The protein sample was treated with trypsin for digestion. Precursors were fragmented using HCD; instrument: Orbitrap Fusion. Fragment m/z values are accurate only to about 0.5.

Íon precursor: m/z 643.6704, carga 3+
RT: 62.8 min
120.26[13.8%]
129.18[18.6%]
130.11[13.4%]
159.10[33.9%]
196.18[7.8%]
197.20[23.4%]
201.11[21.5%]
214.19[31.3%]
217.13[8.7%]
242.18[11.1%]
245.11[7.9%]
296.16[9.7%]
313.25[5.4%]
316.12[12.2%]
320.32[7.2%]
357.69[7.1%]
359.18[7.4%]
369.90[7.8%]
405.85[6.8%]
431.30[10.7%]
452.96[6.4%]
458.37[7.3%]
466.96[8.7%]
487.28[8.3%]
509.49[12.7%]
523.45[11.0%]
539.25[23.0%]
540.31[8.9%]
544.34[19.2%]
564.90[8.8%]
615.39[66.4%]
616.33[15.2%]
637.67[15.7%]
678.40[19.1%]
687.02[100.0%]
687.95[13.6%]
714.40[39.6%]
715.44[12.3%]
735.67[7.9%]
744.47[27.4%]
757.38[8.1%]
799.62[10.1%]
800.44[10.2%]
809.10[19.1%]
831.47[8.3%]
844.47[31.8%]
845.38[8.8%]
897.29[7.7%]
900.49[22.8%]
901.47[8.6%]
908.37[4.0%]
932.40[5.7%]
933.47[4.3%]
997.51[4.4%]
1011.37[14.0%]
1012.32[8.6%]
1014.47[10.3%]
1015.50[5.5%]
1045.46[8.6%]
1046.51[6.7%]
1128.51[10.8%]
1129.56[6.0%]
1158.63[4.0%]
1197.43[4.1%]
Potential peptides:
1. QLAEDPFNNWVALNK[Acetyl]K, 80%
Measured neutral mass: 1927.989 Da
What each peak is: 687.02: y_11++; 615.39: y_5; 714.40: y_6; 159.10: imm(W); 844.47: y_14++; 214.19: a_2; 744.47: y_12++; 539.25: b_5-H2O; 900.49: y_7; 544.34: y_4; 809.10: y_13++; 129.18: y_1-H2O; 637.67: p-H2O+++; 616.33: y_5 M+1; 715.44: y_6 M+1; 242.18: b_2; 1128.51: y_9; 431.30: y_3; 1014.47: y_8; 296.16: b_3-NH3; 540.31: b_5-H2O M+1; 564.90: y_9++; 901.47: y_7 M+1; 357.69: y_6++; 1129.56: y_9 M+1; 1015.50: y_8 M+1; 313.25: b_3; 997.51: y_8-NH3; 1197.43: b_10-H2O